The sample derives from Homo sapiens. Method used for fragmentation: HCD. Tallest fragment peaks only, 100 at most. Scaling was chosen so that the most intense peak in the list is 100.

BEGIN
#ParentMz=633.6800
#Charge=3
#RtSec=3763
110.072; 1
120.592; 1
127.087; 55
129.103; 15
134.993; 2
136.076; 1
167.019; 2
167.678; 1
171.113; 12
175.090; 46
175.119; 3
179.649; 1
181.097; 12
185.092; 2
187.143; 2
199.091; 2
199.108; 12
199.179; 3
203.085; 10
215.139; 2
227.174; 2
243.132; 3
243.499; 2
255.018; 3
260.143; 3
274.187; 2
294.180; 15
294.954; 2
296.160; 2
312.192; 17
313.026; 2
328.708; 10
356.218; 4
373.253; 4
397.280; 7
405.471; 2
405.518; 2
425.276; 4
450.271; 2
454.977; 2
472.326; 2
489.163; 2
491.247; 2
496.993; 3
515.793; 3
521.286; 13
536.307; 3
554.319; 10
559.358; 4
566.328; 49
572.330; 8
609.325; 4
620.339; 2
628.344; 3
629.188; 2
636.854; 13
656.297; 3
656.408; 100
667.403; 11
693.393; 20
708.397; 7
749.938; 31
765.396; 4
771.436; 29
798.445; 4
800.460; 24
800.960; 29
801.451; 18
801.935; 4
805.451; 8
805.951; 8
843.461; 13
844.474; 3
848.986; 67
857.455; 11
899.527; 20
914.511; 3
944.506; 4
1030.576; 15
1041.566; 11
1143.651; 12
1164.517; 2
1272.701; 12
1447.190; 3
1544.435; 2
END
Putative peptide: AMPTLIELMKDPSVVVR, 0.90
Molecular formula: C84H147N21O24S2; Mass error: -9.9 ppm; Share of listed intensity explained: 72%; Backbone bonds with an ion: 16 of 16; Organism: Homo sapiens; Observed mass: 1898.018 Da
Annotation: 656.408 y6, 848.986 y15++, 566.328 y15+++, 175.090 a2, 749.938 y13++, 771.436 y7, 800.960 y14++ M+1, 800.460 y14++, 899.527 y8, 693.393 y12++, 312.192 int(PTL), 294.180 int(PTL-H2O), 1030.576 y9, 636.854 y11++, 171.113 int(PT-CO), 199.108 int(PT), 1143.651 y10, 181.097 int(PT-H2O), 1272.701 y11, 667.403 int(PTLIEL), 203.085 b2, 328.708 y6++, 554.319 int(PTLIE), 572.330 y10++, 356.218 int(LIE), 373.253 y3, 425.276 int(PTLI), 559.358 y5, 175.119 y1, 243.132 int(IE), 914.511 y16++, 199.179 int(LI-CO), 260.143 int(MK), 628.344 y11-NH3++, 515.793 y9++, 450.271 y8++, 227.174 int(LI), 215.139 int(TL), 187.143 int(TL-CO), 472.326 y4, 274.187 y2, 185.092 int(PS)